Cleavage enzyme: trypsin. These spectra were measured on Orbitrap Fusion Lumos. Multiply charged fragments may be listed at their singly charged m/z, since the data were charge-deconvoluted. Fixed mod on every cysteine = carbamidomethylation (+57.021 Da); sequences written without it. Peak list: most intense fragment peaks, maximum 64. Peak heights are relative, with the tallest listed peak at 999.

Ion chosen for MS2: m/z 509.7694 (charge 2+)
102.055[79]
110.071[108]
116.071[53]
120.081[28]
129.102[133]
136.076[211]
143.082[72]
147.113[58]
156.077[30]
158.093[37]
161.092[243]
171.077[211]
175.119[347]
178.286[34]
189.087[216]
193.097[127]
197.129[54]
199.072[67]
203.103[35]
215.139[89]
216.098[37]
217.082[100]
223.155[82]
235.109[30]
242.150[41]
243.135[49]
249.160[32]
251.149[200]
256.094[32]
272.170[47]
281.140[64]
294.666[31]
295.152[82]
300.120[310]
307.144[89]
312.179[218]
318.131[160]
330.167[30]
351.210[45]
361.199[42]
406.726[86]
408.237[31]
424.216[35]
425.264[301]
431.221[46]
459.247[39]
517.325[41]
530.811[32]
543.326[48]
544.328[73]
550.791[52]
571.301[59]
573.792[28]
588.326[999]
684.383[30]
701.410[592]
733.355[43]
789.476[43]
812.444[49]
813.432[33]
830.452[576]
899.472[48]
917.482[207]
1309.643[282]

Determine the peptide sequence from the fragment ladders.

At charge 2+, a precursor m/z of 509.7694 gives a neutral mass of 1017.524 Da.

With water plus a proton (19.018) as the starting point, the y ladder from the C-terminus reads:
y1 175.119: +156.101 = R
y2 312.179: +137.060 = H
y3 425.264: +113.085 = L/I
y4 588.326: +163.062 = Y
y5 701.410: +113.084 = L/I
y6 830.452: +129.042 = E
y7 917.482: +87.030 = S
MH+ exceeds the last y ion by 101.05, corresponding to T

b-ion series, N-terminus onward, starting at 1.007 (a proton):
b2 189.087: +188.080 = possibly G + M, or S + T (order not shown)
b3 318.131: +129.044 = E

Sequence matched: TSEIYIHR (theoretical mass 1017.524 Da). Telling L from I takes more than these masses.

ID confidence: very strong, 99%
Peaks accounted for: 175.119: y1+ | 312.179: y2+ | 425.264: y3+ | 588.326: y4+ | 294.666: y4++ | 701.410: y5+ | 351.210: y5++ | 830.452: y6+ | 917.482: y7+ | 459.247: y7++ | 189.087: b2+ | 318.131: b3+ | 158.093: y1-NH3+ | 295.152: y2-NH3+ | 408.237: y3-NH3+ | 571.301: y4-NH3+ | 684.383: y5-NH3+ | 812.444: y6-H2O+ | 813.432: y6-NH3+ | 406.726: y6-H2O++ | 899.472: y7-H2O+ | 171.077: b2-H2O+ | 300.120: b3-H2O+ | 161.092: a2+ | 199.072: SE-H2O internal | 215.139: EI-CO internal | 217.082: SE internal | 223.155: IH-CO internal | 243.135: EI internal | 251.149: IH internal | 330.167: SEI internal | 102.055: Imm-E | 110.071: Imm-H | 136.076: Imm-Y